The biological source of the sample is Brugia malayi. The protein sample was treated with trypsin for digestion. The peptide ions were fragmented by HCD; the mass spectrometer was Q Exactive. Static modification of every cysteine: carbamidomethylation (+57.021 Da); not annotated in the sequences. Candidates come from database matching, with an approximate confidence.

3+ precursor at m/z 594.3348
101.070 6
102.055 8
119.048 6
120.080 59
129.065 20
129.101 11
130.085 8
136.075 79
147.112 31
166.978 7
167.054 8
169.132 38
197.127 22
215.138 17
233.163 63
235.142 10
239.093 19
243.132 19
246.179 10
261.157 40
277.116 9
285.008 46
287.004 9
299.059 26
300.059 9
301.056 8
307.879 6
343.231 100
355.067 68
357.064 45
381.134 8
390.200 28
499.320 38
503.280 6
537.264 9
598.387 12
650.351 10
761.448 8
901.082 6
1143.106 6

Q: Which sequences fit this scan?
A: IFIEFIEQYVGVPVK
Est. probability: 98%

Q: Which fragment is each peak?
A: [(147.112, "y1"), (246.179, "y2"), (343.231, "y3"), (499.320, "y5"), (598.387, "y6"), (761.448, "y7"), (261.157, "b2"), (503.280, "b4"), (650.351, "b5"), (129.101, "y1-18"), (130.085, "y1-17"), (233.163, "a2"), (169.132, "int(VP-28)"), (197.127, "int(VP)"), (215.138, "int(IE-28)"), (243.132, "int(IE)"), (277.116, "int(EF)"), (390.200, "int(FIE)"), (537.264, "int(FIEF)"), (101.070, "imm(Q)"), (102.055, "imm(E)"), (120.080, "imm(F)"), (136.075, "imm(Y)")]